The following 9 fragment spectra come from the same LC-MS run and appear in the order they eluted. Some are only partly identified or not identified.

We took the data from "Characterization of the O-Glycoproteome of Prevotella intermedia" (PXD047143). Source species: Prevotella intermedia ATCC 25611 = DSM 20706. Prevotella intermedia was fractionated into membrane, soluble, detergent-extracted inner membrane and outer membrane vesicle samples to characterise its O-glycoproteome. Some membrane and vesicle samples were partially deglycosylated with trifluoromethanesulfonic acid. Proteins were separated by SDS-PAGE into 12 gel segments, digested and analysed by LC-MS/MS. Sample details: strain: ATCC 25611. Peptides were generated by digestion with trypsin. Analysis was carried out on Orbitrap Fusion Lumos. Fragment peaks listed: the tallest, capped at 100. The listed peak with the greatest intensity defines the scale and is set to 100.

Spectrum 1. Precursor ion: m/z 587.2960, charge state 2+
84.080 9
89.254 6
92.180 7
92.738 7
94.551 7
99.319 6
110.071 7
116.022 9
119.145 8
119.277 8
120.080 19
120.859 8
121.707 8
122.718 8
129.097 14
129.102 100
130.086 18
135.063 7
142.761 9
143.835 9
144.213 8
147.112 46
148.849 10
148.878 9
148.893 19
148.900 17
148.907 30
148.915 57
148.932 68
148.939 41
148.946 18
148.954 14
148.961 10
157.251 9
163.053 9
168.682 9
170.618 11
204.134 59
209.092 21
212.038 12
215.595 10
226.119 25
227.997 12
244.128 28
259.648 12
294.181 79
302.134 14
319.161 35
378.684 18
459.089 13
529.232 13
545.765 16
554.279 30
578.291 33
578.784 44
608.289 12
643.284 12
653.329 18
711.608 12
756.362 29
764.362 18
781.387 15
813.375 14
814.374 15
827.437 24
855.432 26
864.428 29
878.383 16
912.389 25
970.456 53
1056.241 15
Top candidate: QREN(deam)NLVDGK (0.70) / Q(deam)RENNLVDGK (0.15) / QRENN(deam)LVDGK (0.10)
Ion assignments (top candidate): {"84.080": "immonium K-NH3", "129.102": "y1-H2O", "130.086": "y1-NH3", "147.112": "y1", "204.134": "y2", "302.134": "y3-NH3", "319.161": "y3", "378.684": "b6++", "529.232": "b4", "578.291": "parent-H2O++", "578.784": "parent-NH3++", "643.284": "b5", "756.362": "b6", "827.437": "a7", "855.432": "b7", "970.456": "b8"}

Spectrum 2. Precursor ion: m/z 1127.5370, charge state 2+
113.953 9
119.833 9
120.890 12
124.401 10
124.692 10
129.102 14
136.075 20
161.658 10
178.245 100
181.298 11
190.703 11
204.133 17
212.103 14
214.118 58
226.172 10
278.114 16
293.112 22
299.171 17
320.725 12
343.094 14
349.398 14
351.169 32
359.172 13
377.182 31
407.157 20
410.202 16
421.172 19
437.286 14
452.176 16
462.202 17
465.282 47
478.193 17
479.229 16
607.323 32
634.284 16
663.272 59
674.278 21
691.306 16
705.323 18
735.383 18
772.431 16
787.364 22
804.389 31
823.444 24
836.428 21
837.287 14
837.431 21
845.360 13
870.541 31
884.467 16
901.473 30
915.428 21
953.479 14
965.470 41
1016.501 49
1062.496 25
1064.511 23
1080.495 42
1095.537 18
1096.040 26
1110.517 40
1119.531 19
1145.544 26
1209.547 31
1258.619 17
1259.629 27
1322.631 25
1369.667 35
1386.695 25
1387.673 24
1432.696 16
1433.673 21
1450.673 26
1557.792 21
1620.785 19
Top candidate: VNYEQGIQLEN(deam)ETQKQM(ox)GK (0.99)
PTMs: deamidation on N11 and oxidation on M17; Formula: C94H152N26O36S
Ion assignments: {"129.102": "y1-H2O", "136.075": "immonium Y", "204.133": "y2", "214.118": "b2", "299.171": "internal QGI", "351.169": "y3", "359.172": "b3-H2O", "377.182": "b3", "407.157": "internal NYE", "421.172": "internal YEQ", "462.202": "y4-NH3", "478.193": "internal YEQG", "479.229": "y4", "607.323": "y5", "634.284": "b5", "674.278": "b6-NH3", "691.306": "b6", "735.383": "y6", "772.431": "y7-CH4SO", "787.364": "b7-NH3", "804.389": "b7", "836.428": "y7", "837.431": "y7 13C", "901.473": "y8-CH4SO", "915.428": "b8-NH3", "965.470": "y8", "1016.501": "y9-CH4SO", "1062.496": "y9-H2O", "1080.495": "y9", "1095.537": "parent-CH4SO++", "1096.040": "parent-CH4SO++ 13C", "1145.544": "y10-CH4SO", "1209.547": "y10", "1258.619": "y11-CH4SO", "1322.631": "y11", "1433.673": "y12-NH3", "1450.673": "y12", "1620.785": "y14"}

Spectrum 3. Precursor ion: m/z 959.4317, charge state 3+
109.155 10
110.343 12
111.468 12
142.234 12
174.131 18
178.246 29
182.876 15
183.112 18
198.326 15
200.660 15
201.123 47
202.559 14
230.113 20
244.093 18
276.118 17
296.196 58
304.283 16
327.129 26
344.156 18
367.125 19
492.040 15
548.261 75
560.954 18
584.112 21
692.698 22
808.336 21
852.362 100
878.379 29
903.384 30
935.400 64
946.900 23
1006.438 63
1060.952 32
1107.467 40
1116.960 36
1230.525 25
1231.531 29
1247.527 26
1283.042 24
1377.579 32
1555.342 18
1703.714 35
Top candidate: VTIANEQMQSAPNN(deam)FSHAGASGDC(cam)GVGR (0.50) / VTIANEQMQSAPN(deam)NFSHAGASGDC(cam)GVGR (0.40)
Organism: Prevotella intermedia
Ion assignments (top candidate): {"183.112": "b2-H2O", "201.123": "b2", "244.093": "internal NE", "296.196": "b3-H2O", "327.129": "internal PNN(deam)", "548.261": "y5", "852.362": "y17++", "878.379": "y9", "935.400": "y10", "1006.438": "y11", "1060.952": "y21++", "1230.525": "y13", "1231.531": "y13 13C", "1703.714": "y17"}

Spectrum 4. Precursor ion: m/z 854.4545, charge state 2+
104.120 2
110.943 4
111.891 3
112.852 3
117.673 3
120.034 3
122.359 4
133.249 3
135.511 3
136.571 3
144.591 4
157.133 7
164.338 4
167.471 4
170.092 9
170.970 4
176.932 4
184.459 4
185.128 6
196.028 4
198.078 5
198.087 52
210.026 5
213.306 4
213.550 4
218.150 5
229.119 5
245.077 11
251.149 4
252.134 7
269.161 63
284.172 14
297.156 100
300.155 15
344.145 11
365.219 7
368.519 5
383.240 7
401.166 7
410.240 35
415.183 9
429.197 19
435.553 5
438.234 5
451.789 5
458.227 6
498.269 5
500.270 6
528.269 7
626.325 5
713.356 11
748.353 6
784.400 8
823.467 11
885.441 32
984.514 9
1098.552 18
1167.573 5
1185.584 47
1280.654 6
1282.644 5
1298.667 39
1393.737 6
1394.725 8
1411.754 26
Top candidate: (+26)-NGVILSNVTASQDVHK (0.90)
PTMs: an acetaldehyde adduct on the N-terminus; Organism: Prevotella intermedia
Ion assignments: {"170.092": "a2", "198.087": "b2", "269.161": "a3", "284.172": "y2", "297.156": "b3", "383.240": "y3", "410.240": "b4", "498.269": "y4", "626.325": "y5", "713.356": "y6", "784.400": "y7", "823.467": "b8", "885.441": "y8", "984.514": "y9", "1098.552": "y10", "1167.573": "y11-H2O", "1185.584": "y11", "1280.654": "y12-H2O", "1298.667": "y12", "1393.737": "y13-H2O", "1394.725": "y13-NH3", "1411.754": "y13"}

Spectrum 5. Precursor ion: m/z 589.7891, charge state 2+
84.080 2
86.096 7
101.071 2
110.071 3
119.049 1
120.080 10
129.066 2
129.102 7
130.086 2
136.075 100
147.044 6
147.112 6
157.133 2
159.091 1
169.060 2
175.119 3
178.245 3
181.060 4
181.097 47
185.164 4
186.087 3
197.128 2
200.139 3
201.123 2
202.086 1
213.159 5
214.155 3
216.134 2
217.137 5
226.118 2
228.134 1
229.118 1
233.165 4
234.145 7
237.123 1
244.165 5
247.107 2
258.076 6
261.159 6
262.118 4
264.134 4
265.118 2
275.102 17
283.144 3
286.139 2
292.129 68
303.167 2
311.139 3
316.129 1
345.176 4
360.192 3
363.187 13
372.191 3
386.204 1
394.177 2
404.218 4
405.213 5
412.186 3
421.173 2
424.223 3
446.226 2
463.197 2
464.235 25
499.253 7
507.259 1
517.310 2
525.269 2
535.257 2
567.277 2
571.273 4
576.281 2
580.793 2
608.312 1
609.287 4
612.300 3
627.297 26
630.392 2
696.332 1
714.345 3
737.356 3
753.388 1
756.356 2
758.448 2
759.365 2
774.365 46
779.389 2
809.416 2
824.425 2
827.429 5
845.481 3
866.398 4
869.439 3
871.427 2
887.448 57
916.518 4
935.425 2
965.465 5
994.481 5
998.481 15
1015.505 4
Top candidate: YQIFYTS(fo)TK (0.50) / YQIFYTST(fo)K (0.35)
Organism: Prevotella intermedia
Ion assignments (top candidate): {"84.080": "immonium K-NH3", "86.096": "immonium L/I", "101.071": "immonium Q", "120.080": "immonium F", "129.102": "y1-H2O", "130.086": "y1-NH3", "136.075": "immonium Y", "147.112": "y1", "233.165": "internal IF-CO", "237.123": "internal YT-CO", "247.107": "internal YT-H2O", "261.159": "internal IF", "264.134": "a2", "265.118": "internal YT", "275.102": "b2-NH3", "283.144": "internal FY-CO", "292.129": "b2", "311.139": "internal FY", "345.176": "y3-H2O", "363.187": "y3", "394.177": "internal FYT-H2O", "405.213": "b3", "412.186": "internal FYT", "424.223": "internal IFY", "446.226": "y4-H2O", "464.235": "y4", "499.253": "y8-H2O++", "525.269": "internal IFYT", "535.257": "b4-NH3", "609.287": "y5-H2O", "627.297": "y5", "756.356": "y6-H2O", "774.365": "y6", "869.439": "y7-H2O", "887.448": "y7", "998.481": "y8-NH3", "1015.505": "y8"}

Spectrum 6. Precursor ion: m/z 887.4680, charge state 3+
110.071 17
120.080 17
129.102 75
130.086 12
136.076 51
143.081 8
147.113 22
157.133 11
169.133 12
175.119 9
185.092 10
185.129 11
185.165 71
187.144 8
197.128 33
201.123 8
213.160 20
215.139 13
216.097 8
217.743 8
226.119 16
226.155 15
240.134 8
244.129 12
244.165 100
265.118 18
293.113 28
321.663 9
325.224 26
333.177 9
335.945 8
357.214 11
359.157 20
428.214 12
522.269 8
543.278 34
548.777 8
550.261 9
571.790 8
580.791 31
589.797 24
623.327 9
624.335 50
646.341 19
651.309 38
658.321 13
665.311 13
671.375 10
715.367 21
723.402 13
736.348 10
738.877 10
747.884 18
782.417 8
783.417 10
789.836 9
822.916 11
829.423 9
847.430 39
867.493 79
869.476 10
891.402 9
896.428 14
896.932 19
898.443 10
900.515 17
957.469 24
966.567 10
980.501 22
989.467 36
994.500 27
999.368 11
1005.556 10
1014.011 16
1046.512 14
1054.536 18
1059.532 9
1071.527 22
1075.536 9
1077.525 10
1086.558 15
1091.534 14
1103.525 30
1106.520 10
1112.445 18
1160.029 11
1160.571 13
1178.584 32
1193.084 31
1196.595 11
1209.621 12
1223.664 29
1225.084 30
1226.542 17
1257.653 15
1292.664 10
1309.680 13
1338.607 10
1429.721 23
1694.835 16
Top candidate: (ac)-LQEHTPVFTTIQGAEVPVKPSDPK (0.65)
Ion assignments: {"110.071": "immonium H", "120.080": "immonium F", "129.102": "y1-H2O", "130.086": "y1-NH3", "147.113": "y1", "226.155": "y2-H2O", "244.165": "y2", "325.224": "internal PVK", "428.214": "y4-H2O", "522.269": "a4", "543.278": "y5", "550.261": "b4", "589.797": "b10-H2O++", "624.335": "internal PVKPSD", "646.341": "b11-H2O++", "651.309": "b5", "671.375": "y6", "738.877": "b13-H2O++", "747.884": "b13++", "829.423": "b7-H2O", "847.430": "b7", "867.493": "y8", "966.567": "y9", "994.500": "b8", "1005.556": "y19++", "1178.584": "b10-H2O", "1196.595": "b10", "1223.664": "y12", "1257.653": "b23++", "1292.664": "b11-NH3", "1309.680": "b11", "1694.835": "b15"}

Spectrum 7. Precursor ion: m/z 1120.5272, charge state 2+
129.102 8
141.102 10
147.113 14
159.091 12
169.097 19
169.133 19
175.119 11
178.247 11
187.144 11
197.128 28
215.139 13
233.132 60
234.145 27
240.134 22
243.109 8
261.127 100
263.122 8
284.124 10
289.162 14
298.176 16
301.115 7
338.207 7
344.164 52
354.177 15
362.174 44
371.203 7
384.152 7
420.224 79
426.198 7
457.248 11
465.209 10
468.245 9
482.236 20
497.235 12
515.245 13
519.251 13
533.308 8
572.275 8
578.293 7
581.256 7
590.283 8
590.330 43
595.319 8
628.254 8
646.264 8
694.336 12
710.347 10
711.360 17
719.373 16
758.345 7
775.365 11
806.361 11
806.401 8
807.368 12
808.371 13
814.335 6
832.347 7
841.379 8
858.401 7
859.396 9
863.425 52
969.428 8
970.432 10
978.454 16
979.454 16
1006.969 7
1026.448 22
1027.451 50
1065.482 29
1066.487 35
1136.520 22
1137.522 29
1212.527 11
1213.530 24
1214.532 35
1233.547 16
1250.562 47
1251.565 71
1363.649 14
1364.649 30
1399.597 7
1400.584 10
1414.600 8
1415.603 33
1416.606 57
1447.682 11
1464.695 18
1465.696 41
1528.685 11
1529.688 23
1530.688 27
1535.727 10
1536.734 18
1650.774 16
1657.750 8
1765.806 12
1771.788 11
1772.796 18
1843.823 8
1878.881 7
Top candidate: M(ox)LTLDNATINASDGSEGIWSK at M+1 (0.85) / M(ox)LTLDNATIN(deam)ASDGSEGIWSK (0.10)
PTMs: oxidation on M1; Formula: C94H151N25O36S
Ion assignments (top candidate): {"129.102": "y1-H2O", "147.113": "y1", "159.091": "immonium W", "187.144": "internal LT-CO", "197.128": "b2-CH4SO", "215.139": "internal LT", "233.132": "a2", "234.145": "y2", "261.127": "b2", "298.176": "b3-CH4SO", "301.115": "internal DNA", "344.164": "b3-H2O", "362.174": "b3", "420.224": "y3", "457.248": "b4-H2O", "533.308": "y4", "572.275": "b5-H2O", "590.283": "b5", "590.330": "y5", "719.373": "y6", "758.345": "b7-NH3", "775.365": "b7", "806.401": "y7", "858.401": "b8-H2O", "859.396": "b8-H2O 13C", "863.425": "y8", "978.454": "y9", "979.454": "y9 13C", "1065.482": "y10", "1066.487": "y10 13C", "1136.520": "y11", "1137.522": "y11 13C", "1233.547": "y12-NH3", "1250.562": "y12", "1251.565": "y12 13C", "1363.649": "y13", "1364.649": "y13 13C", "1447.682": "y14-NH3", "1464.695": "y14", "1465.696": "y14 13C", "1535.727": "y15", "1536.734": "y15 13C"}

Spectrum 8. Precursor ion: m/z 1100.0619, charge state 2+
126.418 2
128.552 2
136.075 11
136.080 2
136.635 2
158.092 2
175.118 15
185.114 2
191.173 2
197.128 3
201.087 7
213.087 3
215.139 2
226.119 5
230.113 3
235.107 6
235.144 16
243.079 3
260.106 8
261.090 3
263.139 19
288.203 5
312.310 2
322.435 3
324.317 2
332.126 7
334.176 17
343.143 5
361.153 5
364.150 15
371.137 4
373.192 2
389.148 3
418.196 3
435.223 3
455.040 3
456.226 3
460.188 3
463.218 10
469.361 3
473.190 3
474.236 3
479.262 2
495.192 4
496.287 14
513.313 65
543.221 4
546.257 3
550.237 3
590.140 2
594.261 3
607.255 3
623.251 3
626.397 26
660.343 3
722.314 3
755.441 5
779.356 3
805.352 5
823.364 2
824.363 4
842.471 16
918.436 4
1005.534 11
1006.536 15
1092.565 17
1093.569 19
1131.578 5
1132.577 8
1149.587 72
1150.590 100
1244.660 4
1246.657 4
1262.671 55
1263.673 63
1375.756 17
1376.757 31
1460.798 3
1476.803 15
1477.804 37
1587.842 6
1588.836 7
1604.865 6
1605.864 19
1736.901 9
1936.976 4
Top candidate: VYAEMQTLLGSYSELPQLR at M+1 (0.99)
PTMs: none; Formula: C98H156N24O31S; Organism: Prevotella intermedia
Ion assignments: {"136.075": "immonium Y", "158.092": "y1-NH3", "175.118": "y1", "197.128": "internal TL-H2O", "201.087": "internal AE", "215.139": "internal TL", "226.119": "internal PQ", "230.113": "internal QT", "235.107": "internal YA", "235.144": "a2", "243.079": "internal EM-H2O", "260.106": "internal MQ", "261.090": "internal EM", "263.139": "b2", "288.203": "y2", "332.126": "internal AEM", "334.176": "b3", "343.143": "internal MQT-H2O", "361.153": "internal MQT", "364.150": "internal YAE", "371.137": "internal EMQ-H2O", "389.148": "internal EMQ", "435.223": "a4", "460.188": "internal AEMQ", "463.218": "b4", "474.236": "internal MQTL", "495.192": "internal YAEM", "496.287": "y4-NH3", "513.313": "y4", "594.261": "b5", "626.397": "y5", "722.314": "b6", "755.441": "y6", "805.352": "b7-H2O", "823.364": "b7", "824.363": "b7 13C", "842.471": "y7", "918.436": "b8-H2O", "1005.534": "y8", "1006.536": "y8 13C", "1092.565": "y9", "1093.569": "y9 13C", "1131.578": "y10-H2O", "1132.577": "y10-H2O 13C", "1149.587": "y10", "1150.590": "y10 13C", "1244.660": "y11-H2O", "1262.671": "y11", "1263.673": "y11 13C", "1375.756": "y12", "1376.757": "y12 13C", "1476.803": "y13", "1477.804": "y13 13C", "1587.842": "y14-NH3", "1588.836": "y14-NH3 13C", "1604.865": "y14", "1605.864": "y14 13C"}

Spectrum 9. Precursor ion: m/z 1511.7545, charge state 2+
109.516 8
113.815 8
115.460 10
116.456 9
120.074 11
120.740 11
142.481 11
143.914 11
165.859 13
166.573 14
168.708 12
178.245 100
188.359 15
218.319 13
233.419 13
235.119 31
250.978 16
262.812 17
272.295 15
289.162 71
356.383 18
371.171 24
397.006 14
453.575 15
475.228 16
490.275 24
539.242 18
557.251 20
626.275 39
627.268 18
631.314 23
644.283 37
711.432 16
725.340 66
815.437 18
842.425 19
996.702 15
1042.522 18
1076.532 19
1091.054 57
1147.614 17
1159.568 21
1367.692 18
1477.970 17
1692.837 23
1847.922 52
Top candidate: (+26)-WGTWSVVPHVGVSFANLTNEAIGVADNR (0.40)
Ion assignments: {"235.119": "internal PH", "289.162": "y2", "371.171": "b3", "475.228": "y4", "490.275": "internal PHVGV", "539.242": "b4-H2O", "557.251": "b4", "626.275": "b5-H2O", "631.314": "y6", "644.283": "b5", "725.340": "b6-H2O", "815.437": "y8", "842.425": "b7", "1042.522": "y20++", "1076.532": "b9", "1091.054": "y21++", "1159.568": "y11", "1367.692": "b26++", "1847.922": "y18"}